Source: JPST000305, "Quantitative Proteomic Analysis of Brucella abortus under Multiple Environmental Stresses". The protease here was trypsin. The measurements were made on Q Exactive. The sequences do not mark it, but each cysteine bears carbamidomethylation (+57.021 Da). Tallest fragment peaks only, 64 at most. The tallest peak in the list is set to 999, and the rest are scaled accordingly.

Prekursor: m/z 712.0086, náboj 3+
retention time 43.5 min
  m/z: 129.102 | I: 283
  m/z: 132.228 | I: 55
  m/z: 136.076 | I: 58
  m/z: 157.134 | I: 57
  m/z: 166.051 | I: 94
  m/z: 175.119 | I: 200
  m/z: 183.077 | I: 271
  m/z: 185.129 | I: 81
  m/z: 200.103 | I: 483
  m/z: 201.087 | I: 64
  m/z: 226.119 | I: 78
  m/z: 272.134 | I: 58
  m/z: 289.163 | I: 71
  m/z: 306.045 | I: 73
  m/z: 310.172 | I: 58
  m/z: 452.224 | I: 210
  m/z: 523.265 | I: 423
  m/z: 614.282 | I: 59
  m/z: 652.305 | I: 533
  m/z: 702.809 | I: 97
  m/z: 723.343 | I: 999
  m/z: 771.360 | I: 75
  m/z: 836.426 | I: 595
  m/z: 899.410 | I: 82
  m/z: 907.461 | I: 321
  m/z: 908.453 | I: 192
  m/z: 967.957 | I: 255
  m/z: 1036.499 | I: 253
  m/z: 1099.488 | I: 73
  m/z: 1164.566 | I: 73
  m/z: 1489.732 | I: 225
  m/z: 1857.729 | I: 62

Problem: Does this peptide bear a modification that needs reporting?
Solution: No, there is none to report.

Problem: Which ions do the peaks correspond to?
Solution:
- 175.119: y1 +R
- 289.163: y2 +N
- 452.224: y3 +Y
- 523.265: y4 +A
- 652.305: y5 +E
- 723.343: y6 +A
- 836.426: y7 +L
- 907.461: y8 +A
- 1036.499: y9 +E
- 1164.566: y10 +Q
- 1489.732: y13 +PLD
- 967.957: y17 2+
- 200.103: b2 +AQ
- 614.282: b11 2+
- 272.134: y2-NH3
- 183.077: b2-NH3
- 157.134: int AL-CO
- 185.129: int AL
- 201.087: int EA
- 136.076: Imm-Y

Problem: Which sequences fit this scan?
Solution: {"AQSDDKPLDQEALAEAYNR": "confident"}